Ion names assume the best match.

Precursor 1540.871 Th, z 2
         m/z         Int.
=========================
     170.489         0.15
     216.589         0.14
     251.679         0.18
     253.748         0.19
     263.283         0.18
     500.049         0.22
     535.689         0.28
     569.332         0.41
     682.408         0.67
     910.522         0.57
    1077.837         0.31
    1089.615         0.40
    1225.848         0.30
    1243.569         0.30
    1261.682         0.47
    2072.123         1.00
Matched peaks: 1089.615 = y10, 1261.682 = y12, 2072.123 = y20, 569.332 = b5, 682.408 = b6, 910.522 = b8
Plausible peptides:
1) VQDLLLLDVTPLSLGLETAGGVM[Oxidation]TVLIQR | tentative

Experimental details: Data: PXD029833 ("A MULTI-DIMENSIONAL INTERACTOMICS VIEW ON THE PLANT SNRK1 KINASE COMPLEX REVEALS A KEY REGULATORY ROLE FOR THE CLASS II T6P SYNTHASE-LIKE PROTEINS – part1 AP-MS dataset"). The specimen is from Arabidopsis thaliana. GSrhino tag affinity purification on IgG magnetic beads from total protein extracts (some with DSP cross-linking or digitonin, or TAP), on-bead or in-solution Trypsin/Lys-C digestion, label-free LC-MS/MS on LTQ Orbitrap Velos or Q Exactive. Proteins were subjected to digestion with trypsin.